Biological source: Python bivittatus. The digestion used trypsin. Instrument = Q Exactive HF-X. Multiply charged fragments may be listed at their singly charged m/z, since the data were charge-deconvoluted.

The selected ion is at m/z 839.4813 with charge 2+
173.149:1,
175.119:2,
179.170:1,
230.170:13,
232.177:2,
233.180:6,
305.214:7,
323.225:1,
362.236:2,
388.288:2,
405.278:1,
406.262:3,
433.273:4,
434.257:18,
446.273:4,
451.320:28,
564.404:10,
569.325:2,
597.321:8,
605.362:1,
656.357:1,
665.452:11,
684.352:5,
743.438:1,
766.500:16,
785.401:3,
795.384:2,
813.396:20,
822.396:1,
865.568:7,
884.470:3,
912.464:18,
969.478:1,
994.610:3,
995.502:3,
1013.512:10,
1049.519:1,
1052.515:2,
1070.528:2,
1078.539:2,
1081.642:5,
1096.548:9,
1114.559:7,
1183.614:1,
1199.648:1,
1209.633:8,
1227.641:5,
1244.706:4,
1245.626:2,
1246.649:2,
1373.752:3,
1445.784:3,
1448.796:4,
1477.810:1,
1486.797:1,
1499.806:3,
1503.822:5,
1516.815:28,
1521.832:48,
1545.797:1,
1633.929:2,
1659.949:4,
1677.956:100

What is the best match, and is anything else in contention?
[TMTpro]-EYSEVTTIK[TMTpro] (0.99)

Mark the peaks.
451.32 [y1]; 564.40 [y2]; 665.45 [y3]; 766.50 [y4]; 865.57 [y5]; 994.61 [y6]; 1081.64 [y7]; 1244.71 [y8]; 434.26 [b1]; 597.32 [b2]; 684.35 [b3]; 813.40 [b4]; 912.46 [b5]; 1013.51 [b6]; 1114.56 [b7]; 1227.64 [b8]; 795.38 [b4-H2O]; 995.50 [b6-H2O]; 1096.55 [b7-H2O]; 1209.63 [b8-H2O]; 406.26 [a1]; 569.33 [a2]; 656.36 [a3]; 785.40 [a4]; 884.47 [a5]; 1199.65 [a8]; 1677.96 [prec]; 305.21 [intact tag]

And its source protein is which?
Triadin-like (LOC103063713, A0A9F5IGV5), residues 110 to 118.

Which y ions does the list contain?
y1, y2, y3, y4, y5, y6, y7 and y8.